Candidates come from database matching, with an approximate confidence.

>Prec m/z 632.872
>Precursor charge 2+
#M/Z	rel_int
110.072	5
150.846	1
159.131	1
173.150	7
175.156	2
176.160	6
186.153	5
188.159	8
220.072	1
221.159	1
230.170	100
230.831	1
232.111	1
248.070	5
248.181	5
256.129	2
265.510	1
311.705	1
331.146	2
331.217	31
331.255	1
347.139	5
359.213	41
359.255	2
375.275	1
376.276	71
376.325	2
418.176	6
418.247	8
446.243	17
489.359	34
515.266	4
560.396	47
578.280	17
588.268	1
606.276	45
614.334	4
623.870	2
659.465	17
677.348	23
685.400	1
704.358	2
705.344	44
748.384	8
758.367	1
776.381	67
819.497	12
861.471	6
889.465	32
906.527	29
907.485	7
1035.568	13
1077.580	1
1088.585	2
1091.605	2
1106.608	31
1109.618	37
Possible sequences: {"[TMT6plex]-ESC[Carbamidomethyl]VAIK[TMT6plex]": "99%"}
Mods: a TMT 6/10/11-plex tag on the N-terminus, carbamidomethylation on C3 and a TMT 6/10/11-plex tag on K7
Molecular formula: C49[13C]8H99N11[15N]2O16S
Intensity explained: 81%
Bond coverage: 6 of 6
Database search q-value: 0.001
Observed mass: 1263.729 Da
Order taken from the database: none
Peak annotations:
| m/z | ion |
|---|---|
| 230.170 | intact tag |
| 248.070 | internal SC[Carbamidomethyl] |
| 331.146 | internal C[Carbamidomethyl]VA |
| 331.217 | a1 |
| 347.139 | internal SC[Carbamidomethyl]V |
| 359.213 | b1 |
| 376.276 | y1 |
| 418.176 | internal SC[Carbamidomethyl]VA |
| 418.247 | a2 |
| 446.243 | b2 |
| 489.359 | y2 |
| 560.396 | y3 |
| 578.280 | a3 |
| 588.268 | b3-H2O |
| 606.276 | b3 |
| 623.870 | prec-H2O++ |
| 659.465 | y4 |
| 677.348 | a4 |
| 705.344 | b4 |
| 748.384 | a5 |
| 758.367 | b5-H2O |
| 776.381 | b5 |
| 819.497 | y5 |
| 861.471 | a6 |
| 889.465 | b6 |
| 906.527 | y6 |

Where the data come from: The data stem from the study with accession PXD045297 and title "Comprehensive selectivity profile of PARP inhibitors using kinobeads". Organism: Homo sapiens. Recorded for this sample: material: lysate mix of HEK293, K-562, HepG2 cells and placenta; method: kinobeads pull-down, TMT labelled. enzyme=trypsin.